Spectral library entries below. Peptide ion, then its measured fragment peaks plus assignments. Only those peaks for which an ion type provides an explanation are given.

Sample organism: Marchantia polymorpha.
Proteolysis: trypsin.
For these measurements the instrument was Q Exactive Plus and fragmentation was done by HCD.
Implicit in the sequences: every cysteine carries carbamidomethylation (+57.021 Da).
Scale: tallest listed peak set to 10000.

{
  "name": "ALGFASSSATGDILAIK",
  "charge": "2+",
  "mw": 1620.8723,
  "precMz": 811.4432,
  "msms": [[1162.63,10000,"y12"],[1233.66,6835,"y13"],[242.15,5879,"b3"],[1075.59,5789,"y11"],[361.22,4971,"a4"],[185.13,4384,"b2"],[988.56,4235,"y10"],[157.13,4110,"a2"],[120.08,4007,"immonium F"],[830.49,3638,"y8"],[901.53,3481,"y9"],[205.10,2894,"int(GF)"],[276.13,2764,"int(GFA)"],[147.11,2536,"y1"],[389.22,2420,"b4"],[1437.75,2022,"y15"],[331.23,1941,"y3"],[444.32,1925,"y4"],[557.40,1863,"y5"],[177.10,1814,"int(GF-CO)"]]
}
How sure: firm, 99%

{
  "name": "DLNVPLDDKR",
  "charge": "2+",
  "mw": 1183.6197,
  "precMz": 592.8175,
  "msms": [[743.40,10000,"y6"],[343.16,5679,"b3"],[201.12,2747,"a2"],[303.21,2308,"y2"],[229.12,2206,"b2"],[372.20,1335,"y6++"],[186.12,1218,"int(NV-CO)"],[956.51,861,"y8"],[175.12,814,"y1"],[842.47,790,"y7"],[442.23,620,"b4"],[228.13,558,"int(LN)"],[214.12,495,"int(NV)"],[414.24,462,"a4"],[441.20,414,"int(PLDD)"],[418.24,404,"y3"],[646.35,357,"y5"],[325.15,304,"b3-H2O"],[584.31,258,"parent-NH3++"],[315.17,252,"a3"],[478.76,252,"y8++"],[421.74,250,"y7++"],[533.27,203,"y4"],[726.38,192,"y6-NH3"],[939.48,186,"y8-NH3"],[725.39,170,"y6-H2O"]]
}
How sure: firm, 99%

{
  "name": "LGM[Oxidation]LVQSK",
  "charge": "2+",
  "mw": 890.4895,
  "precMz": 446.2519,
  "msms": [[778.41,10000,"y7"],[714.41,6381,"y7-CH4SO"],[574.35,5853,"y5"],[414.25,4642,"parent-CH4SO++"],[461.27,4597,"y4"],[171.11,4538,"b2"],[318.15,4322,"b3"],[129.10,4149,"y1-H2O"],[147.11,4068,"y1"],[362.20,3842,"y3"],[234.14,3719,"y2"],[143.12,3238,"a2"],[721.39,2727,"y6"],[345.18,2496,"y3-NH3"],[344.19,2402,"y3-H2O"],[130.09,2304,"y1-NH3"],[657.39,1813,"y6-CH4SO"]]
}
How sure: firm, 99%